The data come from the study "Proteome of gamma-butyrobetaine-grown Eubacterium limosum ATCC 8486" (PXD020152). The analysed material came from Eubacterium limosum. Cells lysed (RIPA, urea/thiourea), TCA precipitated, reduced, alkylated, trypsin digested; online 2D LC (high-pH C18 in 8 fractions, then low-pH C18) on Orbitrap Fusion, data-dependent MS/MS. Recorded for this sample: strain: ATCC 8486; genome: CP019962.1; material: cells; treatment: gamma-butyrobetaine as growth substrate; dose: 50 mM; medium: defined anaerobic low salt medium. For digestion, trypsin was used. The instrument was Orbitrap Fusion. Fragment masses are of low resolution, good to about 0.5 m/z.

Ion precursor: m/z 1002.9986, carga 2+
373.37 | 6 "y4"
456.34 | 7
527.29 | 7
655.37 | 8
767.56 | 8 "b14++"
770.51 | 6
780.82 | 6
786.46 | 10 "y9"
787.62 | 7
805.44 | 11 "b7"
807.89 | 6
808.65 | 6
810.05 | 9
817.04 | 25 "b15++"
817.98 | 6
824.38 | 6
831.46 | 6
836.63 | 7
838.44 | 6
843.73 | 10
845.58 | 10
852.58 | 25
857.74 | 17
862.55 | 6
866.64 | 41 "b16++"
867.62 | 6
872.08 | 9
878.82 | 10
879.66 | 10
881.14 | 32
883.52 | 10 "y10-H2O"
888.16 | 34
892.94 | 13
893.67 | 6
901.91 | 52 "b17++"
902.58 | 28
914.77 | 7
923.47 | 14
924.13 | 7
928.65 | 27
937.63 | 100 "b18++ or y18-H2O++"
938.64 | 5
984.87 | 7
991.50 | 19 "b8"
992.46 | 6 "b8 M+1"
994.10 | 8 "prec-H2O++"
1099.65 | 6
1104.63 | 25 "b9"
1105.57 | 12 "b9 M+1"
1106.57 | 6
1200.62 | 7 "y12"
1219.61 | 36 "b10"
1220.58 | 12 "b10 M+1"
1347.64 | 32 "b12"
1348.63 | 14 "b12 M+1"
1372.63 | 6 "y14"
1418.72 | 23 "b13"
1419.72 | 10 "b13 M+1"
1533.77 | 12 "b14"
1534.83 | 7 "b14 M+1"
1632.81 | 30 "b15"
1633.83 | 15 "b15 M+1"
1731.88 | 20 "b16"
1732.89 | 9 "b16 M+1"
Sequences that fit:
1) IEDFKGDWLDGAADVVAAL [confident]
Mods: none
Theoretical neutral mass: 2003.9840 Da
Matched intensity: 60%
Species: Eubacterium limosum
Observed mass: 2003.983 Da
Residues whose order the peaks leave open: I1-K5, G6-D7, G11-A12, A18-L19